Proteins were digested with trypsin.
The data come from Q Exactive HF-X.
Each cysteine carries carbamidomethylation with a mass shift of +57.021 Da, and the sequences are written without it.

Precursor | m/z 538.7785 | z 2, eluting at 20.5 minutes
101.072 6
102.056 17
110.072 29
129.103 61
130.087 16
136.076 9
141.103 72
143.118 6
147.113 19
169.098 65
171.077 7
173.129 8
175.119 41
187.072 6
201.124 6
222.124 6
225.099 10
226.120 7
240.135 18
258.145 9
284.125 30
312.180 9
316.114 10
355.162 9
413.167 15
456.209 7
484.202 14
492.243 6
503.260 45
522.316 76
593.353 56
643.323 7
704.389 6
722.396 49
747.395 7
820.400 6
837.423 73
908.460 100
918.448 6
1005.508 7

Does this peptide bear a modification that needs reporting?
Negative.

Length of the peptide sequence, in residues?
Length: 10 residues.

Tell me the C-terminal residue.
Arginine, symbol R.

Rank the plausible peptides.
1. APADEAPIHR | 99%

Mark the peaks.
ion	m/z
Imm-E	102.056
Imm-H	110.072
a2	141.103
b2	169.098
y1	175.119
int(AD)	187.072
b3-18	222.124
b3	240.135
int(PAD)	284.125
y2	312.180
int(ADE)	316.114
b4	355.162
int(PADE)	413.167
a5	456.209
b5	484.202
y9^2	503.260
y4	522.316
y5	593.353
y6-18	704.389
y6	722.396
y7-17	820.400
y7	837.423
y8	908.460
y9	1005.508

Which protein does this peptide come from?
Small ribosomal subunit protein uS10 (DPMN_063957, A0A9D4CCB7, Dreissena polymorpha), residues 9 to 18.

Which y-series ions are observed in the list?
y1, y2, y4, y5, y6, y7, y8 and y9.

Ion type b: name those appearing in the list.
b2, b3, b4 and b5.

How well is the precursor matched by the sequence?
That is an error of +1.3 ppm, since the calculated m/z is 538.7778.